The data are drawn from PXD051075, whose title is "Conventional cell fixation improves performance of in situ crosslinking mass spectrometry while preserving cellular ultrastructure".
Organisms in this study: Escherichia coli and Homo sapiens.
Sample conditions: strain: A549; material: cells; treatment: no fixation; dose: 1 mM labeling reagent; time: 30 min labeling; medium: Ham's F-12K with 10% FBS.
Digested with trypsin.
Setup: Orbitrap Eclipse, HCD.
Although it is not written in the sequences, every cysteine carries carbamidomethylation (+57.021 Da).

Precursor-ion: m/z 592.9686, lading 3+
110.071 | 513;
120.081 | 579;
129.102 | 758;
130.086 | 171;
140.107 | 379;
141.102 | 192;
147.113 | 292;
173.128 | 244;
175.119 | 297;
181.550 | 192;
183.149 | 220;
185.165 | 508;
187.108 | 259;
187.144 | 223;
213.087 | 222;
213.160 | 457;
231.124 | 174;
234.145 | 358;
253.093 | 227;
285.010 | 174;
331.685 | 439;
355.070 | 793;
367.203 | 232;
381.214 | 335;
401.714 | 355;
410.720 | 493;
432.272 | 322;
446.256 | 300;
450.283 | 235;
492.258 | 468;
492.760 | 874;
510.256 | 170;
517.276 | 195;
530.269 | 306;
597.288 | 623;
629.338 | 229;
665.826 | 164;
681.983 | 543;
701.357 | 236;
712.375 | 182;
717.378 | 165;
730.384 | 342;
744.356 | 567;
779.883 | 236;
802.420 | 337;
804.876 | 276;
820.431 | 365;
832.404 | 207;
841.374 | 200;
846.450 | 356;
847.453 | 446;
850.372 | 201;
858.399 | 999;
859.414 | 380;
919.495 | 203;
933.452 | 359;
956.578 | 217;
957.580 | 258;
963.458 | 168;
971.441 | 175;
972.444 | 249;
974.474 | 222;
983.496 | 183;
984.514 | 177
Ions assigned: 147.113 is y(1), 234.145 is y(2), 381.214 is y(3), 510.256 is y(4), 597.288 is y(5), 744.356 is y(6), 858.399 is y(7), 450.283 is b(3), 331.685 is b(5)++, 367.203 is b(6)++, 820.431 is b(7), 410.720 is b(7)++, 919.495 is b(8), 517.276 is b(9)++, 129.102 is y(1)-H2O, 130.086 is y(1)-NH3, 841.374 is y(7)-NH3, 432.272 is b(3)-H2O, 802.420 is b(7)-H2O, 401.714 is b(7)-H2O++, 110.071 is imm(H), 120.081 is imm(F)
Candidates, best first:
1) K(+56.03)KHPDASVNFSEFSK: tentative
2) KK(+56.03)HPDASVNFSEFSK: doubtful
Organism: Homo sapiens; Neutral mass: 1775.884 Da